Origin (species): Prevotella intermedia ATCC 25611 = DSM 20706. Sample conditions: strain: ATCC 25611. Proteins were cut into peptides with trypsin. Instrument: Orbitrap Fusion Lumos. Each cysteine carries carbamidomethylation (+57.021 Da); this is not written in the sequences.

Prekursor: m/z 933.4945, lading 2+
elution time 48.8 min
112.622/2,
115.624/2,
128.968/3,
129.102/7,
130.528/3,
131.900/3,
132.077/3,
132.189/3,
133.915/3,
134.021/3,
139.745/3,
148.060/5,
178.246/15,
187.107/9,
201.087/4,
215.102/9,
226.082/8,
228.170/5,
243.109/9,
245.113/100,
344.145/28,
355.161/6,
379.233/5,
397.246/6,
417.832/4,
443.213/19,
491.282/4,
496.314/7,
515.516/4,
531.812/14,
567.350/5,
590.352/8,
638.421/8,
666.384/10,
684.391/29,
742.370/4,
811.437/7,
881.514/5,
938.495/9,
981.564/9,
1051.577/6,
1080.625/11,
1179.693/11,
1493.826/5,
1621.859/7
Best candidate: DVEVKLPVTVVAENQPE (secure, 99%)
Calculated monoisotopic mass: 1864.9782 Da
Bonds covered: 10 of 16
Protein match: Large ribosomal subunit protein bL9 (rplI, A0A2D3LKJ2)
Observed mass: 1864.974 Da
Stretches of unproven order: D1-V2, K5-L6, P7-T9, A12-N14
Matched peaks:
y(1): 148.060
a(2): 187.107
int(AE): 201.087
b(2): 215.102
int(VK): 228.170
int(NQ): 243.109
y(2): 245.113
b(3): 344.145
y(3)-H2O: 355.161
int(PVTV): 397.246
b(4): 443.213
b(9)^2+: 491.282
int(PVTVV): 496.314
b(10)-H2O^2+: 531.812
int(PVTVVA): 567.350
b(11)^2+: 590.352
b(6)-H2O: 666.384
b(6): 684.391
b(15)^2+: 811.437
b(9): 981.564
b(10): 1080.625
b(11): 1179.693
b(14): 1493.826
b(15): 1621.859